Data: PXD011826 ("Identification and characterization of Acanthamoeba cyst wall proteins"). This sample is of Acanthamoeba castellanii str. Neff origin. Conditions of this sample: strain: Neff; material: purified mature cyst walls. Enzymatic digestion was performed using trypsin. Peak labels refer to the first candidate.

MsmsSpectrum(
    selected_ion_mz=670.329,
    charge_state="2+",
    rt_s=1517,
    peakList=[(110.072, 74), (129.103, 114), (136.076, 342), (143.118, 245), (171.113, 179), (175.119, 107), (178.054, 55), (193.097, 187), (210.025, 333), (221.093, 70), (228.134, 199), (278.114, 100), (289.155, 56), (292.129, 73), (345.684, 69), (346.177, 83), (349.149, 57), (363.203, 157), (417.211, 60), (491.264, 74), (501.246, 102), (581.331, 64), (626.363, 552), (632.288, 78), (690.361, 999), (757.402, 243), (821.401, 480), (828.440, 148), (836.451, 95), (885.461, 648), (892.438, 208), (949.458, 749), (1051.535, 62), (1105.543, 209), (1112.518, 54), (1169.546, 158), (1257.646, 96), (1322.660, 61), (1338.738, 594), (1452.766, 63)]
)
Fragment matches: y1 +R = 175.119, y6 = 690.361, y6 2+ = 345.684, y7 +M = 821.401, y8 +A = 892.438, y9 +G = 949.458, y10 +Y = 1112.518, y11 +G = 1169.546, b2 +GL = 171.113, b3 +G = 228.134, y6-CH4SO = 626.363, y7-CH4SO = 757.402, y8-CH4SO = 828.440, y9-CH4SO = 885.461, y11-CH4SO = 1105.543, b6-H2O = 501.246, b7-H2O = 632.288, a2 = 143.118, internal-GY-CO = 193.097, internal-GY = 221.093, internal-GYG = 278.114, internal-YGA = 292.129, internal-GYGA = 349.149, immonium Y = 136.076
Likeliest peptide: GLGYGAMPIM[Oxidation]GTR
Certainty: confident, 99%
Intensity explained: 75%; From protein: Hsp20/alpha crystallin superfamily protein (ACA1_209250, L8GZP5); Organism: Acanthamoeba castellanii; Residues the ladder does not order: G1-L2, P8-T12